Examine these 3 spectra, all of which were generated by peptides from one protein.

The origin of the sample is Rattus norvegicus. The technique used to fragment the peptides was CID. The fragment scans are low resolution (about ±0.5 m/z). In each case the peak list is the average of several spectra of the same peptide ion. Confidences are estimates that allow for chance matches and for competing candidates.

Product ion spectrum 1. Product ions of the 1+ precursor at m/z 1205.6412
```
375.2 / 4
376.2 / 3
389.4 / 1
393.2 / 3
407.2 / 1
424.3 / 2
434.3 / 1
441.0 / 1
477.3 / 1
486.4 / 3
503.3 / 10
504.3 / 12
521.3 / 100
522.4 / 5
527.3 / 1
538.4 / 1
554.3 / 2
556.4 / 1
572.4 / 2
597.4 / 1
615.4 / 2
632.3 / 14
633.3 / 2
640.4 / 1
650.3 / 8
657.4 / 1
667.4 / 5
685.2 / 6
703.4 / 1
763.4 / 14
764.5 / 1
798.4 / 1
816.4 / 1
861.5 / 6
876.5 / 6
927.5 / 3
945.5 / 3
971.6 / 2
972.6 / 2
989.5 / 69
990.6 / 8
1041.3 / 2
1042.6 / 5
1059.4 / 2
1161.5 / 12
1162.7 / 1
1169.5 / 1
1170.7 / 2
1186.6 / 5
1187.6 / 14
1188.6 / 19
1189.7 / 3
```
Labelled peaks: 521.3 y4, 650.3 y5, 763.4 y6, 876.5 y7, 989.5 y8, 945.5 b8, 503.3 y4-H2O, 504.3 y4-NH3, 632.3 y5-H2O, 667.4 b6-H2O, 927.5 b8-H2O, 1187.6 parent-H2O, 1188.6 parent-NH3, 522.4 y4+i, 764.5 y6+i, 990.6 y8+i
Candidates, best first: {"TDLLLEPYNK": 0.99}

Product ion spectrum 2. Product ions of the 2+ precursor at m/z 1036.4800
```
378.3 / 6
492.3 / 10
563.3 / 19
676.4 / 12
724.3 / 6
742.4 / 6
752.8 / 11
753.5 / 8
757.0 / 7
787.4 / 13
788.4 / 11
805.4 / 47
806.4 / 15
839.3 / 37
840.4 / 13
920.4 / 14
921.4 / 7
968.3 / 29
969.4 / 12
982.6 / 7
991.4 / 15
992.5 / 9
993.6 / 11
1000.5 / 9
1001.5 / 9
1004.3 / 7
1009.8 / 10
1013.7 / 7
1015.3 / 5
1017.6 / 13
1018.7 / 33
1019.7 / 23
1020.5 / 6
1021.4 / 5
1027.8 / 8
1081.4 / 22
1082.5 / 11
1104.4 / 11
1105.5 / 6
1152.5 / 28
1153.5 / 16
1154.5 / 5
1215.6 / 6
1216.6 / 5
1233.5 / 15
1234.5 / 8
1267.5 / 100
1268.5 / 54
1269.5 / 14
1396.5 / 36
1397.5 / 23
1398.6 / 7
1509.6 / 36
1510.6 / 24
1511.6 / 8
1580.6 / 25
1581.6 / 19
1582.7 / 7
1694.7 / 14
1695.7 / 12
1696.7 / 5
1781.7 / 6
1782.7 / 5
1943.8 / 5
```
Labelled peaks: 378.3 y4, 492.3 y5, 563.3 y6, 676.4 y7, 805.4 y8, 920.4 y9, 991.4 y10, 1104.4 y11, 1233.5 y12, 752.8 y14^2, 724.3 b6, 839.3 b7, 968.3 b8, 1081.4 b9, 1152.5 b10, 1267.5 b11, 1396.5 b12, 1509.6 b13, 1580.6 b14, 1694.7 b15, 1781.7 b16, 787.4 y8-H2O, 1215.6 y12-H2O, 1943.8 y18-NH3, 806.4 y8+i, 840.4 b7+i, 921.4 y9+i, 969.4 b8+i, 992.5 y10+i, 1082.5 b9+i, 1105.5 y11+i, 1153.5 b10+i, 1234.5 y12+i, 1268.5 b11+i, 1397.5 b12+i, 1510.6 b13+i, 1581.6 b14+i, 1695.7 b15+i, 1782.7 b16+i
Candidates, best first: {"Q[-17.0265]AQQERDELADEIANSSGK": 0.99}

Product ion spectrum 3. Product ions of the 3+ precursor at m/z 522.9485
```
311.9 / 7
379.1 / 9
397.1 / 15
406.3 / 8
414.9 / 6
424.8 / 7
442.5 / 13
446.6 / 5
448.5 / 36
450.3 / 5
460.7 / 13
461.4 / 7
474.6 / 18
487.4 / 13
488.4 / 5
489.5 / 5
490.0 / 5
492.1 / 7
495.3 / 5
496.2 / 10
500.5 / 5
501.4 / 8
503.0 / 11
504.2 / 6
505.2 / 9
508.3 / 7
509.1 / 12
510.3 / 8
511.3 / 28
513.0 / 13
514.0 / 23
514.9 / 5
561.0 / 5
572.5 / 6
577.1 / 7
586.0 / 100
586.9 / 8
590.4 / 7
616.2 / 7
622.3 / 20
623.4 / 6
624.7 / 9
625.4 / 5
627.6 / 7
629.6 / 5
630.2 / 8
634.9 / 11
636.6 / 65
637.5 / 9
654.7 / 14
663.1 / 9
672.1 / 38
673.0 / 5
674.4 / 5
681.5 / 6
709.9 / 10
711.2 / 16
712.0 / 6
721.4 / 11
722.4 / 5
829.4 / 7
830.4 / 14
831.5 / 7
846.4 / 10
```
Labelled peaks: 406.3 y3, 622.3 y5, 721.4 y6, 460.7 y8^2, 586.0 y10^2, 636.6 y11^2, 672.1 y12^2, 448.5 y12^3, 397.1 b4, 846.4 b8, 711.2 b13^2, 379.1 b4-H2O, 630.2 b6-NH3, 623.4 y5+i, 722.4 y6+i
Candidates, best first: {"Q[-17.0265]IATLHAQVTDMKK": 0.99}

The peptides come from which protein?
Myosin-9 (Myh9, Q62812).